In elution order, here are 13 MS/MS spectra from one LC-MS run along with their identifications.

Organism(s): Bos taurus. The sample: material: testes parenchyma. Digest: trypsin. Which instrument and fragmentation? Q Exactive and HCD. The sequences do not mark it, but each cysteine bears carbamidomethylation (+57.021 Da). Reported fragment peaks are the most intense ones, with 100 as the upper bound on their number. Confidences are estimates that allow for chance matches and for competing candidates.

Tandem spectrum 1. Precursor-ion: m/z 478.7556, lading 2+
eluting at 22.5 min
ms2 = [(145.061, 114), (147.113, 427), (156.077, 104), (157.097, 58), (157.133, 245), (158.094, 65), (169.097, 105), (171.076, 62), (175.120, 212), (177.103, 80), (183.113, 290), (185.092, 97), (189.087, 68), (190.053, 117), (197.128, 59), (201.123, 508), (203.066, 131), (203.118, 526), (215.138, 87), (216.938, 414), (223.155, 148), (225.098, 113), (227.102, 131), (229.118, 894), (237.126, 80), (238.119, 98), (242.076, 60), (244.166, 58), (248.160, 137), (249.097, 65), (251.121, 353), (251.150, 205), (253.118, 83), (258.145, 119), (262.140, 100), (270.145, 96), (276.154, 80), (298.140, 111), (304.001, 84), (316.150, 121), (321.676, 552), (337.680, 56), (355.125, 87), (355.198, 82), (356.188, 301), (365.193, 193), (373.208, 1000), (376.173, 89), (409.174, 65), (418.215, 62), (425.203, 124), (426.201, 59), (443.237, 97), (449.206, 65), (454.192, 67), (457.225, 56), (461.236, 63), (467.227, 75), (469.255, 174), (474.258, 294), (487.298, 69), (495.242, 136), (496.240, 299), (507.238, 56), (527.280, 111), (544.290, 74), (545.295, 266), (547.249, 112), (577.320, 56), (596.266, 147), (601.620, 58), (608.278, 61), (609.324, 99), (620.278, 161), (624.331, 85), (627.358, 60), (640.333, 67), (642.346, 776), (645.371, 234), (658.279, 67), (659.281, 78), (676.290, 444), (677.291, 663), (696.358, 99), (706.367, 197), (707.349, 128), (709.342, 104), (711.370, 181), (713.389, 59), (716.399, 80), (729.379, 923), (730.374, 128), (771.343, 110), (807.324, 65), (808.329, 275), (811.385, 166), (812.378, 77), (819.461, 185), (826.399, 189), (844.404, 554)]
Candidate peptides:
1. HLESELTK (strong)
Calculated mass: 955.4975 Da | Stretches of unproven order: none
Labelled peaks:
| m/z | ion |
|---|---|
| 147.113 | y1 |
| 223.155 | a2 |
| 248.160 | y2 |
| 251.150 | b2 |
| 449.206 | b4-H2O |
| 467.227 | b4 |
| 577.320 | y5 |
| 596.266 | b5 |
| 706.367 | y6 |
| 709.342 | b6 |
| 819.461 | y7 |
Probable second peptide in the scan: GSDSIAYDK, 2+, precursor 478.22. Ions: b2 145.061, y2 262.140, y3 425.203, y4 496.240, y5 609.324, y6 696.358, y7 811.385

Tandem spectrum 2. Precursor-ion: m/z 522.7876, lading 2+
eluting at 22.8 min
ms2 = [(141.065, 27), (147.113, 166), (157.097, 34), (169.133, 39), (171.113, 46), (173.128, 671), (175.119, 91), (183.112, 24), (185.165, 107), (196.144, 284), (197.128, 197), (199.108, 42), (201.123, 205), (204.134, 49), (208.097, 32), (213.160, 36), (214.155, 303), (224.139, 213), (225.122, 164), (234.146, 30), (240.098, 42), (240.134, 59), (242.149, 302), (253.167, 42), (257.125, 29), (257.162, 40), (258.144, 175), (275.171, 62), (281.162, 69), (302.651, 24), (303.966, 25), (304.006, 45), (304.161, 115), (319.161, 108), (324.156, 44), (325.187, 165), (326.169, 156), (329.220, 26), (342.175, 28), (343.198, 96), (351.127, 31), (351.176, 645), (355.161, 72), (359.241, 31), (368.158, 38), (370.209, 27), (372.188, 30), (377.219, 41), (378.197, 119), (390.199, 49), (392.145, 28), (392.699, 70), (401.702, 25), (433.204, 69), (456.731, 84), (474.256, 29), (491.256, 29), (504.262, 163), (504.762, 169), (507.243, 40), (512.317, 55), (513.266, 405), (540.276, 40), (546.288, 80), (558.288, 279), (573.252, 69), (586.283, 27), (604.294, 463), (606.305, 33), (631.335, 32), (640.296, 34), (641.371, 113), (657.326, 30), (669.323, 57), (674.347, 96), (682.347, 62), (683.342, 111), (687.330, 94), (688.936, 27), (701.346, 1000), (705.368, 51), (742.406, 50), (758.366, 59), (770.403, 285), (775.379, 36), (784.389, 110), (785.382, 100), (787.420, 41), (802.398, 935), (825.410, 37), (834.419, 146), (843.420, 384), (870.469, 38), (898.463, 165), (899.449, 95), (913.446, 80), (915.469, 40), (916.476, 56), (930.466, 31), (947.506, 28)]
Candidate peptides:
1. LRLEEEQK (strong)
Calculated mass: 1043.5611 Da | Stretches of unproven order: L1-R2, L3-E4
Labelled peaks:
| m/z | ion |
|---|---|
| 147.113 | y1 |
| 253.167 | b2-NH3 |
| 257.162 | y2-H2O |
| 258.144 | y2-NH3 |
| 275.171 | y2 |
| 512.317 | b4 |
| 742.406 | a6 |
| 770.403 | b6 |
| 775.379 | y6 |
| 870.469 | a7 |
| 898.463 | b7 |

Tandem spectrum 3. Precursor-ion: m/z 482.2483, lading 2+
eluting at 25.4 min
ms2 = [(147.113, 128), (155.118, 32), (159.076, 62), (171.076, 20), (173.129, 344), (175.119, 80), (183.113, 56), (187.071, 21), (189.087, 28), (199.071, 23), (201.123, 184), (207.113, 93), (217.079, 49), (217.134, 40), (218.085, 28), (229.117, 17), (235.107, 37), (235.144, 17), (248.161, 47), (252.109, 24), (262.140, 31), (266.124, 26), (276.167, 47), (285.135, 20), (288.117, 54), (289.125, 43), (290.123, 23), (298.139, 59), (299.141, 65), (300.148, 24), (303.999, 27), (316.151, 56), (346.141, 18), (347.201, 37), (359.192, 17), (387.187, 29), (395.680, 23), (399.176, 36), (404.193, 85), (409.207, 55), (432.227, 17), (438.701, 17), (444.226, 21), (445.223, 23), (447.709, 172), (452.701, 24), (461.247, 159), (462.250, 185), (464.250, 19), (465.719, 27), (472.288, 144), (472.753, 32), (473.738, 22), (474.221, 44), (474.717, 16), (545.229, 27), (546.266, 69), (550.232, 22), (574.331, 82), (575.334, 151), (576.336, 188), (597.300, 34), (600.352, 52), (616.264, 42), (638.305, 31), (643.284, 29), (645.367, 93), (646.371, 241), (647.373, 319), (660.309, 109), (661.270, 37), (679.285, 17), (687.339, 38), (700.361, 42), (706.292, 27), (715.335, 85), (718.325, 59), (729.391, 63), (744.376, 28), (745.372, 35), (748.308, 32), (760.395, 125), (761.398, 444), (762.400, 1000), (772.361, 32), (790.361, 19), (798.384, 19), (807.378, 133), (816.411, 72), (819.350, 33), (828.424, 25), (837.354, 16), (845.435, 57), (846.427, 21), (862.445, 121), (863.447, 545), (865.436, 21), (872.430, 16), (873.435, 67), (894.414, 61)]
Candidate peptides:
1. FSEQPVTR (strong)
Calculated mass: 962.4821 Da | Stretches of unproven order: P5-V6
Labelled peaks:
| m/z | ion |
|---|---|
| 175.119 | y1 |
| 207.113 | a2 |
| 235.107 | b2 |
| 276.167 | y2 |
| 346.141 | b3-H2O |
| 472.288 | y4 |
| 473.738 | precursor-NH3++ |
| 600.352 | y5 |
| 729.391 | y6 |
| 772.361 | b7-NH3 |
| 816.411 | y7 |
Probable second peptide in the scan: ASFNHFDK, 2+, precursor 483.23. Ions: y1 147.113, b2 159.076, y2 262.140, y3 409.207, y4 546.266, y5 660.309, y6 807.378, y7 894.414

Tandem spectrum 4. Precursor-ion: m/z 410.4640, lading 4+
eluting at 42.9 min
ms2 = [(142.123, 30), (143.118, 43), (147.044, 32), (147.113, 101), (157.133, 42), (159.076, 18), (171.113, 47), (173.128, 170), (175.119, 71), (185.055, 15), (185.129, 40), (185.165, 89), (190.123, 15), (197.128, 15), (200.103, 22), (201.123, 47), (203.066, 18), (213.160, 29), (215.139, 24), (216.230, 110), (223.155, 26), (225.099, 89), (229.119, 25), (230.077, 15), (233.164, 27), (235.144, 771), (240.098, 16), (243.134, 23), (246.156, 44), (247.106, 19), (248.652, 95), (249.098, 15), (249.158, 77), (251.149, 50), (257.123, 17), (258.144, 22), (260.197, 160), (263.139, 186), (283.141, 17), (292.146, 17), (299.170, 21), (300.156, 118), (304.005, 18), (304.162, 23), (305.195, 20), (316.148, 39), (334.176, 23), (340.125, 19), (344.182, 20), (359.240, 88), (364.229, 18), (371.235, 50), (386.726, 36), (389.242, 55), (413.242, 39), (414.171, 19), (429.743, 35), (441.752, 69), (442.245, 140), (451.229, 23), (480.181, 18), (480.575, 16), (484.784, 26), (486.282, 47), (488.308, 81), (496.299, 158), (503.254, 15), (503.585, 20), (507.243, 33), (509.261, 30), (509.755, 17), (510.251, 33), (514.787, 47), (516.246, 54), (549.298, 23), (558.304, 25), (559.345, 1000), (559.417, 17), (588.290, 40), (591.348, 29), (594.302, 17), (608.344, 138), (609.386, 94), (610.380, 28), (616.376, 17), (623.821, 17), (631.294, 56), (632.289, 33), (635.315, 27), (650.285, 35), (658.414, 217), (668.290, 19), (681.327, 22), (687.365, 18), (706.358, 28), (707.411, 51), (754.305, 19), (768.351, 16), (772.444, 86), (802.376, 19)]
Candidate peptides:
1. LSHDGTGAQYLHLAR (very strong)
Calculated mass: 1637.8274 Da | Stretches of unproven order: H3-T6, A8-Q9
Labelled peaks:
| m/z | ion |
|---|---|
| 173.128 | a2 |
| 175.119 | y1 |
| 201.123 | b2 |
| 246.156 | y2 |
| 248.652 | y4++ |
| 257.123 | int GAQ |
| 305.195 | y5++ |
| 340.125 | int SHD |
| 359.240 | y3 |
| 386.726 | y6++ |
| 442.245 | y7-NH3++ |
| 496.299 | y4 |
| 509.261 | y14+++ |
| 514.787 | y9++ |
| 609.386 | y5 |
| 632.289 | b12-NH3++ |
| 650.285 | b7-H2O |
| 668.290 | b7 |
| 772.444 | y6 |

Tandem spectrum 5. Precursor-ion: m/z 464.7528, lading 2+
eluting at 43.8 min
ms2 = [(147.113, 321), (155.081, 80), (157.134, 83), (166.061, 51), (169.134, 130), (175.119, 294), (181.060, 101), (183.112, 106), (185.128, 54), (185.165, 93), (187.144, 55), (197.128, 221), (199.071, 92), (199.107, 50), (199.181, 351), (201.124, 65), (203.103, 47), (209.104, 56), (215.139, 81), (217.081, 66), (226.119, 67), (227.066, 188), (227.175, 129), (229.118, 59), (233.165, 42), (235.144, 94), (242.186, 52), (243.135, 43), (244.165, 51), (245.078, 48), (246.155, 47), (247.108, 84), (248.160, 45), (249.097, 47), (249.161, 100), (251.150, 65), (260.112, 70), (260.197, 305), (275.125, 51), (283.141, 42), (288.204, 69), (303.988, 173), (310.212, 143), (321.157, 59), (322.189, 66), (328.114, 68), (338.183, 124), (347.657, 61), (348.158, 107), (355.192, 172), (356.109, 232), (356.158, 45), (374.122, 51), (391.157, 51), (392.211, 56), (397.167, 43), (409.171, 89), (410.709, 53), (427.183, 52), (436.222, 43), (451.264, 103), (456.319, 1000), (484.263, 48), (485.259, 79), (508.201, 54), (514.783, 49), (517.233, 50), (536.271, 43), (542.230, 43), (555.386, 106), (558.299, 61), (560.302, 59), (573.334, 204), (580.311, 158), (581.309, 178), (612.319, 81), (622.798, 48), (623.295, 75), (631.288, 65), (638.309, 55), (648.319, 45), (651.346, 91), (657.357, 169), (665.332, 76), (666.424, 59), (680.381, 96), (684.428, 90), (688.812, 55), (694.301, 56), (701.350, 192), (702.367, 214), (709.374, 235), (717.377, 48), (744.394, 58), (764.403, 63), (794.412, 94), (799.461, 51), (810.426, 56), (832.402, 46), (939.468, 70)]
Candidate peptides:
1. EDEVPVLK (very strong)
Calculated mass: 927.4913 Da | Stretches of unproven order: P5-V6
Labelled peaks:
| m/z | ion |
|---|---|
| 147.113 | y1 |
| 217.081 | a2 |
| 227.066 | b2-H2O |
| 242.186 | y2-H2O |
| 245.078 | b2 |
| 260.197 | y2 |
| 310.212 | int PVL |
| 356.109 | b3-H2O |
| 374.122 | b3 |
| 456.319 | y4 |
| 555.386 | y5 |
| 666.424 | y6-H2O |
| 684.428 | y6 |
| 799.461 | y7 |

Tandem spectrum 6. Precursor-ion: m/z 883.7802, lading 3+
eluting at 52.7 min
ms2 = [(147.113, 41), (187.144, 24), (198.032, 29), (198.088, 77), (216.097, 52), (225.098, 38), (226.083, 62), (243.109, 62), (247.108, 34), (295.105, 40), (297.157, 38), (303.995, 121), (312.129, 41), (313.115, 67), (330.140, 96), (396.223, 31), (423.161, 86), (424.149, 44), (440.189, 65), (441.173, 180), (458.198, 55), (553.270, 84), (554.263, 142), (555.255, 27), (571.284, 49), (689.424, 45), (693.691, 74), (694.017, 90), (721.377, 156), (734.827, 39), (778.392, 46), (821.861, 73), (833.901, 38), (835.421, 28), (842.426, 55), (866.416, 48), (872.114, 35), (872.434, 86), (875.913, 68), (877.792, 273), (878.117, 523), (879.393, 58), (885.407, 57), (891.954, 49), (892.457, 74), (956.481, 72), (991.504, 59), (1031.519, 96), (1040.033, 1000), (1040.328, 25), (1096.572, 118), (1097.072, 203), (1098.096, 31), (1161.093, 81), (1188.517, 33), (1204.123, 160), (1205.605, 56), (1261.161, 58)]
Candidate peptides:
1. QNSQLPAQVQNGPSQEELEIQRR (strong)
Calculated mass: 2648.3267 Da | Stretches of unproven order: Q1-N2, A7-Q8, G12-R23
Labelled peaks:
| m/z | ion |
|---|---|
| 198.088 | int SQ-H2O |
| 216.097 | int SQ |
| 225.098 | b2-H2O |
| 226.083 | b2-NH3 |
| 243.109 | b2 |
| 297.157 | int PAQ |
| 312.129 | b3-H2O |
| 313.115 | b3-NH3 |
| 330.140 | b3 |
| 396.223 | int PAQV |
| 440.189 | b4-H2O |
| 441.173 | b4-NH3 |
| 458.198 | b4 |
| 553.270 | b5-H2O |
| 554.263 | b5-NH3 |
| 571.284 | b5 |
| 721.377 | y12++ |
| 778.392 | y13++ |
| 833.901 | y14-NH3++ |
| 842.426 | y14++ |
| 877.792 | precursor-H2O+++ |
| 878.117 | precursor-NH3+++ |
| 891.954 | y15++ |
| 892.457 | y15++ M+1 |
| 991.504 | y17++ |
| 1031.519 | y18-NH3++ |
| 1040.033 | y18++ |
| 1096.572 | y19++ |
| 1097.072 | y19++ M+1 |
| 1204.123 | y21++ |

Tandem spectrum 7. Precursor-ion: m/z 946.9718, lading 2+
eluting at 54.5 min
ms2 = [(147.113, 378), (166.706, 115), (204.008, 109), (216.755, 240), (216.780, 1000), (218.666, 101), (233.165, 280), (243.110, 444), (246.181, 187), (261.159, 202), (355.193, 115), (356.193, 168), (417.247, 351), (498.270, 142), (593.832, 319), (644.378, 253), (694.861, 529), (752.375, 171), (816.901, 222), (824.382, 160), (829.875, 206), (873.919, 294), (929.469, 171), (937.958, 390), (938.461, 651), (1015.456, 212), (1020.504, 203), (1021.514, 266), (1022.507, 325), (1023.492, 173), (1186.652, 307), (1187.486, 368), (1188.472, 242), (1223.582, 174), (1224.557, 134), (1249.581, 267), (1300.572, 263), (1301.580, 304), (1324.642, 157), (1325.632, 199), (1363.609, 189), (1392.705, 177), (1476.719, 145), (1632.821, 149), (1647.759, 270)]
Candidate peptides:
1. LFEDSDERGTVGGLGNVK (very strong)
Calculated mass: 1891.9276 Da | Stretches of unproven order: L1-F2, S5-D6, E7-V11, G15-N16
Labelled peaks:
| m/z | ion |
|---|---|
| 147.113 | y1 |
| 233.165 | a2 |
| 246.181 | y2 |
| 261.159 | b2 |
| 417.247 | y4 |
| 593.832 | y12++ |
| 644.378 | y7 |
| 694.861 | y14++ |
| 752.375 | y15++ |
| 816.901 | y16++ |
| 824.382 | b16++ |
| 873.919 | b17++ |
| 937.958 | precursor-H2O++ |
| 938.461 | precursor-NH3++ |
| 1186.652 | y12 |
| 1249.581 | b11 |
| 1363.609 | b13 |
| 1476.719 | b14 |
| 1647.759 | b16 |

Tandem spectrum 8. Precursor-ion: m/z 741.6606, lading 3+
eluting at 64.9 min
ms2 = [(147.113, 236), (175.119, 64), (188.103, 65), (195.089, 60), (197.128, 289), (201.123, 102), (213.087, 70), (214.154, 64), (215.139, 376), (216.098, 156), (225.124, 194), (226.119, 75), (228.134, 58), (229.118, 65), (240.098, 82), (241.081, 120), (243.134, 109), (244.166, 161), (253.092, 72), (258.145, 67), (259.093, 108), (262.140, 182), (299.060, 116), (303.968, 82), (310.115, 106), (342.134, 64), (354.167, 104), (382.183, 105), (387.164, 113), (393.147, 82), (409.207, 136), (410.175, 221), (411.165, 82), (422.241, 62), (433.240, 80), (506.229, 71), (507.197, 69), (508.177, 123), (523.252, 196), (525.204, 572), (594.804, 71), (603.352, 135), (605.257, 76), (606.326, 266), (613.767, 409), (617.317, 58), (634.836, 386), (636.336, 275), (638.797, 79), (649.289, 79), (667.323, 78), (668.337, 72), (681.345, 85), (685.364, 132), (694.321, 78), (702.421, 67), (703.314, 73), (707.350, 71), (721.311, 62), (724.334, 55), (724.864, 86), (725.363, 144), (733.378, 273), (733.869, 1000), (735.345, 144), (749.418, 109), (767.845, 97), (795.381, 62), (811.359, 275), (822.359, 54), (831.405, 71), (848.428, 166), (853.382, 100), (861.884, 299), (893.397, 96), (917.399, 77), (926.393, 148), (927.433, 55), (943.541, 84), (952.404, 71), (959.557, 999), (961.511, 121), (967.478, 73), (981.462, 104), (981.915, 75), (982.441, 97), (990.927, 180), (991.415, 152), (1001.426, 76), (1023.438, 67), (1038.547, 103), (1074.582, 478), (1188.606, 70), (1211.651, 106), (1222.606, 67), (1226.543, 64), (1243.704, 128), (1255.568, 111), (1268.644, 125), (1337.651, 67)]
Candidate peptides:
1. ELEETSEETGHWQNMFQK (very strong)
Calculated mass: 2221.9586 Da | Stretches of unproven order: E1-L2, T9-H11, N14-M15, F16-Q17
Labelled peaks:
| m/z | ion |
|---|---|
| 147.113 | y1 |
| 215.139 | a2 |
| 225.124 | b2-H2O |
| 243.134 | b2 |
| 258.145 | y2-NH3 |
| 354.167 | b3-H2O |
| 422.241 | y3 |
| 638.797 | y10++ |
| 667.323 | y5 |
| 694.321 | y11-H2O++ |
| 703.314 | y11++ |
| 767.845 | y12++ |
| 795.381 | y6 |
| 811.359 | y13++ |
| 861.884 | y14++ |
| 917.399 | y15-H2O++ |
| 926.393 | y15++ |
| 981.462 | y7 |
| 981.915 | y16-H2O++ |
| 990.927 | y16++ |

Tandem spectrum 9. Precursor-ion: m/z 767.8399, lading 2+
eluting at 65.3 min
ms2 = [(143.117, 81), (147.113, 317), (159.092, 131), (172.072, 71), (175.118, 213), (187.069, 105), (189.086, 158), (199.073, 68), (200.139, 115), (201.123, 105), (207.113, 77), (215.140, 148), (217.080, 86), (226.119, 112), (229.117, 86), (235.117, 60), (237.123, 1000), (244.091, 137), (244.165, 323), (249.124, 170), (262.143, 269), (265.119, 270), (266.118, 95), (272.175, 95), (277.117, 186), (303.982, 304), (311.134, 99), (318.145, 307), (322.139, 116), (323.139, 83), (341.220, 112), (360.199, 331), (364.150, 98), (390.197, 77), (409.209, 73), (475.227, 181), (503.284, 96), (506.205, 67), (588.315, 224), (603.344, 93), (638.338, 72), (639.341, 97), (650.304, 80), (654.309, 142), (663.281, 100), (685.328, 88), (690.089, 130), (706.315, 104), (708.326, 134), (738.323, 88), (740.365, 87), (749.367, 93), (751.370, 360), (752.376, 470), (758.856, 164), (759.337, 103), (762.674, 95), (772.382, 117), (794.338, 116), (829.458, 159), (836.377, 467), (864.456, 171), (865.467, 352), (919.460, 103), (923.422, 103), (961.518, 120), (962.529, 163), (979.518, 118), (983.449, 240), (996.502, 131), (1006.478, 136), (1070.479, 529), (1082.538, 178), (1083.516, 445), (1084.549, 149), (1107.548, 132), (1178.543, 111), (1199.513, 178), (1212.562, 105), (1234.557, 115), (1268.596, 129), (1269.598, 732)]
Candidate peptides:
1. TSFESFGEM(+15.99)LQDK (very strong)
Calculated mass: 1533.6657 Da | Stretches of unproven order: T1-S2, G7-M9
Labelled peaks:
| m/z | ion |
|---|---|
| 147.113 | y1 |
| 189.086 | b2 |
| 262.143 | y2 |
| 318.145 | b3-H2O |
| 390.197 | y3 |
| 503.284 | y4 |
| 772.382 | y7-CH4SO |
| 836.377 | y7 |
| 983.449 | y8 |
| 1006.478 | y9-CH4SO |
| 1070.479 | y9 |
| 1199.513 | y10 |

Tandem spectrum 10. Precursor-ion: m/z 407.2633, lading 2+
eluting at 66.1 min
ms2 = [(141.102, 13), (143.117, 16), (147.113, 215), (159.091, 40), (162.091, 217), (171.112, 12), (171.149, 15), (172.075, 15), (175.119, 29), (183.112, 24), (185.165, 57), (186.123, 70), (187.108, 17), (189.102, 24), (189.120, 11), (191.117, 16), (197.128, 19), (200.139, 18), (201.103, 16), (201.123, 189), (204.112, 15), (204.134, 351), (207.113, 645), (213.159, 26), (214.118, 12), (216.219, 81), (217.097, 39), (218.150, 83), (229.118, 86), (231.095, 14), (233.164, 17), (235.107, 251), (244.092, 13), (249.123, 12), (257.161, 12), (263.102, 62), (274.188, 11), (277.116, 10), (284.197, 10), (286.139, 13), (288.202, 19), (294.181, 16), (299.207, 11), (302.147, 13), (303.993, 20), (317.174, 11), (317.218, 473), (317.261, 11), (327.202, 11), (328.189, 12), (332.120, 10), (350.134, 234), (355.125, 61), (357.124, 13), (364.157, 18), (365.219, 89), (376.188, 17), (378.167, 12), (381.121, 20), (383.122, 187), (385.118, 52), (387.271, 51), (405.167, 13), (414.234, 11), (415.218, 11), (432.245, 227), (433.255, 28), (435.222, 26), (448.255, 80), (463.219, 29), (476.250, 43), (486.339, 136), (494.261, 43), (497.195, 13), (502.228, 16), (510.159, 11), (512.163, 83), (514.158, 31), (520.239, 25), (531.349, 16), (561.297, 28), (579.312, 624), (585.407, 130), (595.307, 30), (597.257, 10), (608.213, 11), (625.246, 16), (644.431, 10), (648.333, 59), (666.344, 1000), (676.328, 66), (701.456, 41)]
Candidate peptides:
1. DLVVLVR (strong)
Calculated mass: 812.5120 Da | Stretches of unproven order: D1-L2
Labelled peaks:
| m/z | ion |
|---|---|
| 175.119 | y1 |
| 201.123 | a2 |
| 229.118 | b2 |
| 257.161 | y2-NH3 |
| 274.188 | y2 |
| 328.189 | b3 |
| 387.271 | y3 |
| 486.339 | y4 |
| 585.407 | y5 |

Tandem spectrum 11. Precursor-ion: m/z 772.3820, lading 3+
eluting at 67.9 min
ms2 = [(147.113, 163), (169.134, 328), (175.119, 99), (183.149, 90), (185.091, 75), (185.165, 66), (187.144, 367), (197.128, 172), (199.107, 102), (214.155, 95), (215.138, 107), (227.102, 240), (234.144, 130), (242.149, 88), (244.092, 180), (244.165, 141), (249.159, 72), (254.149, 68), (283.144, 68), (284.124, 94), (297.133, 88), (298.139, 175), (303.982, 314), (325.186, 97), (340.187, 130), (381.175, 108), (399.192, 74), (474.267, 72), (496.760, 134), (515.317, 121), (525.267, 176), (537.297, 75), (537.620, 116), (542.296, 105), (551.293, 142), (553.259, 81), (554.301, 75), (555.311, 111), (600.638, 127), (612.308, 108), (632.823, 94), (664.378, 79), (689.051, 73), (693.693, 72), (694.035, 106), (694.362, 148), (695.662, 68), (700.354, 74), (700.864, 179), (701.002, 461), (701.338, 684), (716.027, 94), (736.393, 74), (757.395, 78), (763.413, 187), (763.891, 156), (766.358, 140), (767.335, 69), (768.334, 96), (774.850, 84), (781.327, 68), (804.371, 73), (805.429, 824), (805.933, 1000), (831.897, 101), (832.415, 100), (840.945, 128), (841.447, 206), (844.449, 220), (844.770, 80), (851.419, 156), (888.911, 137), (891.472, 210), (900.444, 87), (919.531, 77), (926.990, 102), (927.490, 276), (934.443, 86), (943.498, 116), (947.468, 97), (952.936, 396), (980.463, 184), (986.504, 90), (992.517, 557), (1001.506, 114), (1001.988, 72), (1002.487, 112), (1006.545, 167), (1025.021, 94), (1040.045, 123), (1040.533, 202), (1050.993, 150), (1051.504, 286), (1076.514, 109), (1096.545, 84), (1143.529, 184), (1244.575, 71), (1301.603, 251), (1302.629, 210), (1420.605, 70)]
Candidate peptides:
1. TLPVGADIQNSSDESHLFTQR (strong)
Calculated mass: 2314.1190 Da | Stretches of unproven order: T1-L2, G5-A6, D7-I8, Q9-S11, S12-H16, F18-Q20
Labelled peaks:
| m/z | ion |
|---|---|
| 175.119 | y1 |
| 187.144 | a2 |
| 197.128 | b2-H2O |
| 215.138 | b2 |
| 551.293 | y4 |
| 664.378 | y5 |
| 701.002 | y19+++ |
| 701.338 | y19+++ M+1 |
| 774.850 | y13++ |
| 888.911 | y15++ |
| 947.468 | b18-H2O++ |
| 952.936 | y17++ |
| 992.517 | b10-NH3 |
| 1002.487 | y18++ |
| 1050.993 | y19++ |
| 1051.504 | y19++ M+1 |
| 1096.545 | b11 |

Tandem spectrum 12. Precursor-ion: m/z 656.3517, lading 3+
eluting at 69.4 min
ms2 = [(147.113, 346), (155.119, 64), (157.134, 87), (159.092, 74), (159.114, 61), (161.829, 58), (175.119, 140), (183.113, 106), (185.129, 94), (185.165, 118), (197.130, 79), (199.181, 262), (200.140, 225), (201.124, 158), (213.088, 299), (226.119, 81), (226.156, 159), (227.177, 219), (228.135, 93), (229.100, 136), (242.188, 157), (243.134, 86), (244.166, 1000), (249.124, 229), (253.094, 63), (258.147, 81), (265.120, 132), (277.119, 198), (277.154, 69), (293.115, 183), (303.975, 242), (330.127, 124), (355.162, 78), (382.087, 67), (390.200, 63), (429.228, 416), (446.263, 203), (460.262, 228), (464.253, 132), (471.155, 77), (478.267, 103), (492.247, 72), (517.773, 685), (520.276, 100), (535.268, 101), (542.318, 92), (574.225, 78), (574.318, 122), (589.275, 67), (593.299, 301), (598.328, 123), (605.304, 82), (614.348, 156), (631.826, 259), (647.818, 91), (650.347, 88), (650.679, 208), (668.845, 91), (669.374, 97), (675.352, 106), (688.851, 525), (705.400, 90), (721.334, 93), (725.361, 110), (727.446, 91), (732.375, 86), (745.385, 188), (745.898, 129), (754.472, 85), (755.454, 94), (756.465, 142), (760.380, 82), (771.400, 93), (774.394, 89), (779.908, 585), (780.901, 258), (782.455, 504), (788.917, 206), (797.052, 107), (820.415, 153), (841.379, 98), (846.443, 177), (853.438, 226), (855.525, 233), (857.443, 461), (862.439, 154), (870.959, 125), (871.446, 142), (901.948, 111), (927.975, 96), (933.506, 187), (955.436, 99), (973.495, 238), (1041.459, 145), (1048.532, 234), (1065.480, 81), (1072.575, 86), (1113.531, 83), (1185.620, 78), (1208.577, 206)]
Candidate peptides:
1. IIDRNGIHDLDNISFPK (very strong)
Calculated mass: 1966.0272 Da | Stretches of unproven order: D3-G6
Labelled peaks:
| m/z | ion |
|---|---|
| 147.113 | y1 |
| 183.113 | int IS-H2O |
| 199.181 | a2 |
| 200.140 | int NI-CO |
| 201.124 | int IS |
| 226.156 | y2-H2O |
| 227.177 | b2 |
| 228.135 | int NI |
| 244.166 | y2 |
| 253.094 | int HD |
| 460.262 | b8++ |
| 478.267 | y4 |
| 517.773 | b9++ |
| 574.318 | b10++ |
| 593.299 | y10++ |
| 631.826 | b11++ |
| 650.347 | precursor-H2O+++ |
| 650.679 | precursor-NH3+++ |
| 669.374 | b6 |
| 688.851 | b12++ |
| 705.400 | y6 |
| 745.385 | b13++ |
| 779.908 | b14-H2O++ |
| 782.455 | b7 |
| 788.917 | b14++ |
| 820.415 | y7 |
| 853.438 | b15-H2O++ |
| 862.439 | b15++ |
| 901.948 | b16-H2O++ |
| 933.506 | y8 |
| 1048.532 | y9 |

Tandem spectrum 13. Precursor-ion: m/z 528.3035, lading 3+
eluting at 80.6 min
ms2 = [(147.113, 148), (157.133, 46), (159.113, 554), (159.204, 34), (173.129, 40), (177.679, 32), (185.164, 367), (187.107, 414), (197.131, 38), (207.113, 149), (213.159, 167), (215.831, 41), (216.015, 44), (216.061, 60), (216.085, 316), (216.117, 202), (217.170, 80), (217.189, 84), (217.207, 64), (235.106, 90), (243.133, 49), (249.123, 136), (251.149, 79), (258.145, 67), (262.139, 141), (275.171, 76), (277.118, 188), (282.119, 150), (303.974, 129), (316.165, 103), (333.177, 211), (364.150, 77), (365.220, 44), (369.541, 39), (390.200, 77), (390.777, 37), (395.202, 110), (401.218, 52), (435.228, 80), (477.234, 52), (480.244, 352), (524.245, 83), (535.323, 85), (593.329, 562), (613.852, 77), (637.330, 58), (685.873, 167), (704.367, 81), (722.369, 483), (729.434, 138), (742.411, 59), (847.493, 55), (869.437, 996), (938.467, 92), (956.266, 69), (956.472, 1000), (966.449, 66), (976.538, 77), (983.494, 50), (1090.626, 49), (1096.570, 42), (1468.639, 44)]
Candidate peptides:
1. VISGHLEALQFLQK (strong)
Calculated mass: 1581.8879 Da | Stretches of unproven order: S3-G4, H5-L6, A8-Q10, F11-L12
Labelled peaks:
| m/z | ion |
|---|---|
| 147.113 | y1 |
| 185.164 | a2 |
| 213.159 | b2 |
| 258.145 | y2-NH3 |
| 275.171 | y2 |
| 535.323 | y4 |
| 613.852 | y10++ |
| 685.873 | y12++ |
| 742.411 | y13++ |
| 847.493 | y7 |
| 976.538 | y8 |
Probable second peptide in the scan: VSFELFADK, 2+, precursor 528.27. Ions: b2 187.107, y2 262.139, y3 333.177, y4 480.244, y5 593.329, y6 722.369, y7 869.437, y8 956.472